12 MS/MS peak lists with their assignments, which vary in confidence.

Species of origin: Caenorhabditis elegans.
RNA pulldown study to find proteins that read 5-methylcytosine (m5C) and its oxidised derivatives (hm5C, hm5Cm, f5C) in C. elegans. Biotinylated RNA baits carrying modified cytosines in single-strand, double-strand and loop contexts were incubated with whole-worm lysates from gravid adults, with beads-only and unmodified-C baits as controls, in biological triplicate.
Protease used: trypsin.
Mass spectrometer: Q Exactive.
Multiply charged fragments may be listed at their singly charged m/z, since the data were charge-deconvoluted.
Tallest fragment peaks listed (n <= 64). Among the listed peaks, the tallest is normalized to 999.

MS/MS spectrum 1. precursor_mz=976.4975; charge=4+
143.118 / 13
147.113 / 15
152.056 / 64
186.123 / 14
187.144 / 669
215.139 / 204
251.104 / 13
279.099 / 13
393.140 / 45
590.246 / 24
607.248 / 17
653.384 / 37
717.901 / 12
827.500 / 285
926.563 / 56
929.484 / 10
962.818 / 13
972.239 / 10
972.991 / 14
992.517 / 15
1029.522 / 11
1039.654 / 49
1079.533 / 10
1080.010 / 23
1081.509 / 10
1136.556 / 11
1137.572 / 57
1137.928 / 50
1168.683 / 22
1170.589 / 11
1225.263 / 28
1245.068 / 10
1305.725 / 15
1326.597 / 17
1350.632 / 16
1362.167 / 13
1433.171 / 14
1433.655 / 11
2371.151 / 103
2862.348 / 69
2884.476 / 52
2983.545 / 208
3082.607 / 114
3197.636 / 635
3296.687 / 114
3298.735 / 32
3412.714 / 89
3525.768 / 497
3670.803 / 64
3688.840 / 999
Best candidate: TLYDNVDVVTIRENTEGEYSGIEHEIVPGVVQSIK [highly likely]
Peak identities:
* 147.11 = y1
* 827.50 = y8
* 926.56 = y9
* 1039.65 = y10
* 1168.68 = y11
* 653.38 = y12++
* 717.90 = y13++
* 992.52 = y18++
* 2884.48 = y26
* 2983.55 = y27
* 3082.61 = y28
* 3197.64 = y29
* 3296.69 = y30
* 1137.57 = y31+++
* 3525.77 = y32
* 3688.84 = y33
* 215.14 = b2
* 3670.80 = y33-H2O
* 590.25 = b5-NH3
* 187.14 = a2
* 972.24 = precursor-NH3++++
* 251.10 = internal YS
* 279.10 = internal YD
* 393.14 = internal YDN

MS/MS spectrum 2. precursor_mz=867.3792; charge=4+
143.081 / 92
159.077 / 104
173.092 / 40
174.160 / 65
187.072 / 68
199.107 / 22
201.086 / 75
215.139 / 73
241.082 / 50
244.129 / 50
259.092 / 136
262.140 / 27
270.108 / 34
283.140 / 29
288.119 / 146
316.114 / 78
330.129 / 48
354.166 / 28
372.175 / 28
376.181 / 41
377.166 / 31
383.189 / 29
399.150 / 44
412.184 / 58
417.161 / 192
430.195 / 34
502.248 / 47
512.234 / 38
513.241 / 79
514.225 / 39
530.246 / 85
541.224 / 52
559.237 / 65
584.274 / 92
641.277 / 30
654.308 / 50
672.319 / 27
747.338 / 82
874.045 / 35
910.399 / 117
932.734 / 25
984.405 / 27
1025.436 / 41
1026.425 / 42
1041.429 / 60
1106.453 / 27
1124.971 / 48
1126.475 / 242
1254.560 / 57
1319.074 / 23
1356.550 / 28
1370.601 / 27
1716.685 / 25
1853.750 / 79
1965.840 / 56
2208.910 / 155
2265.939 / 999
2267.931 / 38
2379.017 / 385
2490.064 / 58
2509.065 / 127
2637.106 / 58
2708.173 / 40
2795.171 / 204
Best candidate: AATGEEISAEELGGADLHC[+57.0215]GESGVTDYYAHNDK [almost certain]
Peak identities:
* 262.14 = y2
* 376.18 = y3
* 513.24 = y4
* 584.27 = y5
* 747.34 = y6
* 910.40 = y7
* 1025.44 = y8
* 1126.48 = y9
* 1965.84 = y17
* 2208.91 = y20
* 2265.94 = y21
* 2379.02 = y22
* 1254.56 = y23++
* 2637.11 = y24
* 1319.07 = y24++
* 2708.17 = y25
* 2795.17 = y26
* 143.08 = b2
* 244.13 = b3
* 430.20 = b5
* 559.24 = b6
* 672.32 = b7
* 1124.97 = y21-NH3++
* 2490.06 = y23-H2O
* 283.14 = b4-H2O
* 412.18 = b5-H2O
* 541.22 = b6-H2O
* 654.31 = b7-H2O
* 159.08 = internal TG
* 173.09 = internal AT
* 187.07 = internal GE
* 201.09 = internal AE
* 241.08 = internal EE-H2O
* 259.09 = internal EE
* 270.11 = internal TGE-H2O
* 288.12 = internal TGE
* 316.11 = internal GEE
* 330.13 = internal AEE
* 354.17 = internal EEI-H2O
* 372.18 = internal EEI
* 417.16 = internal TGEE

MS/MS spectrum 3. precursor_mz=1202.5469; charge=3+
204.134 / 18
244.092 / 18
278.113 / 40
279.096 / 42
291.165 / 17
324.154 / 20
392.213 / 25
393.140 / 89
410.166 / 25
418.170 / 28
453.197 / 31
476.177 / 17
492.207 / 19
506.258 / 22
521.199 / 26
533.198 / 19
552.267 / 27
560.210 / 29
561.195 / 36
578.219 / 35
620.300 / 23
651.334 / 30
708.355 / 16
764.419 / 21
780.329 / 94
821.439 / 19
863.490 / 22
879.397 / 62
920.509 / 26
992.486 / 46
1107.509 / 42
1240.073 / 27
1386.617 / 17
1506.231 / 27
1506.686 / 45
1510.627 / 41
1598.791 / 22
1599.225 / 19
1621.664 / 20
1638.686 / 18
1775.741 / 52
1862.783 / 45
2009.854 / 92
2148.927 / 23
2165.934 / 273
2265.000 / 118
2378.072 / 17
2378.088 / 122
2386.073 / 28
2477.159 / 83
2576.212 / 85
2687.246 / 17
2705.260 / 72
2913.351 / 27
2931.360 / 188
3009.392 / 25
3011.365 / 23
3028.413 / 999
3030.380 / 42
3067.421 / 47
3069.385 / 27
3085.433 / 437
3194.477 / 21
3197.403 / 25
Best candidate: GGYDQGPPEEVVLVGVFSHQC[+57.0215]QDDIVC[+57.0215]NNTSGK [almost certain]
Peak identities:
* 204.13 = y2
* 291.17 = y3
* 392.21 = y4
* 506.26 = y5
* 620.30 = y6
* 780.33 = y7
* 879.40 = y8
* 992.49 = y9
* 1107.51 = y10
* 1510.63 = y13
* 1638.69 = y14
* 1775.74 = y15
* 1862.78 = y16
* 2009.85 = y17
* 2165.93 = y19
* 2265.00 = y20
* 2378.09 = y21
* 2477.16 = y22
* 2576.21 = y23
* 2705.26 = y24
* 2931.36 = y26
* 3028.41 = y27
* 3085.43 = y28
* 278.11 = b3
* 393.14 = b4
* 521.20 = b5
* 578.22 = b6
* 1621.66 = y14-NH3
* 2687.25 = y24-H2O
* 2913.35 = y26-H2O
* 3011.37 = y27-NH3
* 3067.42 = y28-H2O
* 560.21 = b6-H2O
* 561.20 = b6-NH3
* 3197.40 = b29-NH3
* 244.09 = internal DQ
* 279.10 = internal YD
* 324.15 = internal PPE
* 453.20 = internal PPEE
* 552.27 = internal PPEEV
* 651.33 = internal PPEEVV

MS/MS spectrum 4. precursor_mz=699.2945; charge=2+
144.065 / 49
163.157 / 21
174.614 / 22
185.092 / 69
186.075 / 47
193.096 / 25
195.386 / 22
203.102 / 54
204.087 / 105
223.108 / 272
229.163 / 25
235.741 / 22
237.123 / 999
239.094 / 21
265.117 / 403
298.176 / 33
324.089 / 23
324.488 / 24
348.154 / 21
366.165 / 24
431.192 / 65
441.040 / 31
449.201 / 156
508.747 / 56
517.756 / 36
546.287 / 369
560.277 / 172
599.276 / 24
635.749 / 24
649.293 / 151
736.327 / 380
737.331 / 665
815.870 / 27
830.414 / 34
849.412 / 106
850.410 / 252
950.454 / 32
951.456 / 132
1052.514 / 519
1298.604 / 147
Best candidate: unassigned

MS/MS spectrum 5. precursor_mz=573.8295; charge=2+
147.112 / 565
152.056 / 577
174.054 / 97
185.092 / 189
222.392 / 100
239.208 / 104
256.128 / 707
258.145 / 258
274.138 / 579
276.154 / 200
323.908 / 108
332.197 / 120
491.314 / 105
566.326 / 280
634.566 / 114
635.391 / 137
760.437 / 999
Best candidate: TTAIPPPPQPK [highly likely]
Peak identities:
* 147.11 = y1
* 566.33 = y5
* 332.20 = y6++
* 760.44 = y7
* 274.14 = b3
* 185.09 = b2-H2O
* 256.13 = b3-H2O

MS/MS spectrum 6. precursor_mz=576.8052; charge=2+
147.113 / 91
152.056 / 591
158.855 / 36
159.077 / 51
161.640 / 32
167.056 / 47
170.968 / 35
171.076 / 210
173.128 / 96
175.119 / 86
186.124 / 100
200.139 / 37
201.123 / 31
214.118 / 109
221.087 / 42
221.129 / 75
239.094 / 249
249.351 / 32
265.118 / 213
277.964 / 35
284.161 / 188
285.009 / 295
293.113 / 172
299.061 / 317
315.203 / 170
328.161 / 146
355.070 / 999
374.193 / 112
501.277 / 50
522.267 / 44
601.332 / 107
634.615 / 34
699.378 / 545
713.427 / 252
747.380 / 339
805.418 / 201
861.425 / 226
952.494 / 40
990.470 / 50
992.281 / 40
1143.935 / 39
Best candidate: VTFGFGASAPAK [more likely than not]
Peak identities:
* 147.11 = y1
* 315.20 = y3
* 601.33 = y7
* 805.42 = y9
* 952.49 = y10
* 201.12 = b2
* 200.14 = y2-H2O
* 173.13 = a2

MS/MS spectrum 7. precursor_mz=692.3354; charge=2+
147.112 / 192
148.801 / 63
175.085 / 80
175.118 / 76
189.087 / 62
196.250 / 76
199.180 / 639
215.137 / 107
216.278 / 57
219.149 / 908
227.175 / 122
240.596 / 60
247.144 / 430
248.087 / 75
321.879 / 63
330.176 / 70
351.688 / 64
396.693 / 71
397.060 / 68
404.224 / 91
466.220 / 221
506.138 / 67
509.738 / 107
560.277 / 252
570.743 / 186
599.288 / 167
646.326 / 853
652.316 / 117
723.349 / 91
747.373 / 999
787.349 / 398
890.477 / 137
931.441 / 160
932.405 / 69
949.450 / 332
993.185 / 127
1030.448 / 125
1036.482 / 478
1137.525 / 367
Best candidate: unassigned

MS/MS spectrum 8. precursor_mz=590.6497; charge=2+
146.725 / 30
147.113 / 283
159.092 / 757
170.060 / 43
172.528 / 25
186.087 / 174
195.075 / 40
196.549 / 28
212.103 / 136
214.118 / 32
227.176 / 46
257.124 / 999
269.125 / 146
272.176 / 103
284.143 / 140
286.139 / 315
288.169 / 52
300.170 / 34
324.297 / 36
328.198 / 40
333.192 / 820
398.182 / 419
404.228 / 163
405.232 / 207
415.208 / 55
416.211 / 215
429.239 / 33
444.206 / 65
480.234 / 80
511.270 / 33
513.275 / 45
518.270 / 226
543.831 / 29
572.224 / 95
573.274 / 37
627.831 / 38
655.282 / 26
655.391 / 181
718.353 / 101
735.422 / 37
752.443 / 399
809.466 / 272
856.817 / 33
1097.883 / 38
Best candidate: not identified

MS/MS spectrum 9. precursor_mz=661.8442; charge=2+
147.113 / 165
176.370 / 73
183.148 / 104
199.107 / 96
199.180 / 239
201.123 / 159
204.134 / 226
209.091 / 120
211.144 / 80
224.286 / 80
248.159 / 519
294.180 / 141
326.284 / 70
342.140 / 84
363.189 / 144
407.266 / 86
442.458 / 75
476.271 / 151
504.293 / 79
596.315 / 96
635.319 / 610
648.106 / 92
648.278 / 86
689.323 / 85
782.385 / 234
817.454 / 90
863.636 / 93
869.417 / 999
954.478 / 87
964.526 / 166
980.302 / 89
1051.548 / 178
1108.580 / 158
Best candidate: no reliable match

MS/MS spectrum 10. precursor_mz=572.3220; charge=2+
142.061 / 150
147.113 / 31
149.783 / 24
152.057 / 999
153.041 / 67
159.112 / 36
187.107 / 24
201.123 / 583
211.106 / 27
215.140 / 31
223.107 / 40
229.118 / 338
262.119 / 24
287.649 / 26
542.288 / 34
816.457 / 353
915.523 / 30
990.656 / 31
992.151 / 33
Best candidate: DLVSVQNLQK [more likely than not]
Peak identities:
* 147.11 = y1
* 816.46 = y7
* 915.52 = y8
* 229.12 = b2
* 211.11 = b2-H2O
* 201.12 = a2
* 159.11 = internal VS-CO
* 187.11 = internal VS

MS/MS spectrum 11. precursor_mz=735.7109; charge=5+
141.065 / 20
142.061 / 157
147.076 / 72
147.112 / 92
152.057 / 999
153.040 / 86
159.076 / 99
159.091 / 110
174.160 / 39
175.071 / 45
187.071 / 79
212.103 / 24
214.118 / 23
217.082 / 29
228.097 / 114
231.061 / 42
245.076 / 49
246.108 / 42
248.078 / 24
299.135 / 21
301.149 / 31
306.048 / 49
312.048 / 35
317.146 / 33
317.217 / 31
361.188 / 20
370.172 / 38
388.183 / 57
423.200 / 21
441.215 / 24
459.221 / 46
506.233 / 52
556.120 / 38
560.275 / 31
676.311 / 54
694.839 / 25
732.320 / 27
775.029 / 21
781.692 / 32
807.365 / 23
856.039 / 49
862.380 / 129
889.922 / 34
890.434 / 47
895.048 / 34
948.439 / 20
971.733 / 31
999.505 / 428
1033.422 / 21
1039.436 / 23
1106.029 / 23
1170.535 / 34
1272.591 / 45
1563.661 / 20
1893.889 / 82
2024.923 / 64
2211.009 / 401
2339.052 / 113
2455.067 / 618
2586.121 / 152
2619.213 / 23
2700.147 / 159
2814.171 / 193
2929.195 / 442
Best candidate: SSAAAATGEDDDEDEWMDHQQLASDMREEHGIK [almost certain]
Peak identities:
* 147.11 = y1
* 317.22 = y3
* 999.51 = y8
* 1272.59 = y11
* 1893.89 = y16
* 2024.92 = y17
* 2211.01 = y18
* 1170.54 = y19++
* 2455.07 = y20
* 2814.17 = y23
* 2929.20 = y24
* 175.07 = b2
* 246.11 = b3
* 317.15 = b4
* 388.18 = b5
* 459.22 = b6
* 560.28 = b7
* 228.10 = b3-H2O
* 299.14 = b4-H2O
* 370.17 = b5-H2O
* 147.08 = a2
* 141.07 = internal SA-H2O
* 159.08 = internal SA
* 187.07 = internal GE
* 214.12 = internal AAA
* 217.08 = internal ED-CO
* 231.06 = internal DD
* 245.08 = internal ED
* 301.15 = internal SAAA
* 159.09 = imm W

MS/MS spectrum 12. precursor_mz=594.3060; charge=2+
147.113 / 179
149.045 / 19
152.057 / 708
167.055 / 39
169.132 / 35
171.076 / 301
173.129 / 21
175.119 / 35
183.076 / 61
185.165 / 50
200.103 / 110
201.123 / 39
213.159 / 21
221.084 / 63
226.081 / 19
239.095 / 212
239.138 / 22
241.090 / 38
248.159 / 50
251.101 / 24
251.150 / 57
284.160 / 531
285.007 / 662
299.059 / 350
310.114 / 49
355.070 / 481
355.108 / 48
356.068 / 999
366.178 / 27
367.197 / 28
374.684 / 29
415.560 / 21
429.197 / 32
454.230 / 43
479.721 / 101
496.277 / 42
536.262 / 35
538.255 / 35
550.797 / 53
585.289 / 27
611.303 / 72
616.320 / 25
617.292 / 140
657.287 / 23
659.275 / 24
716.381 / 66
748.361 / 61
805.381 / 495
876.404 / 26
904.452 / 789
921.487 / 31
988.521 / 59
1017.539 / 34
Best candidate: not identified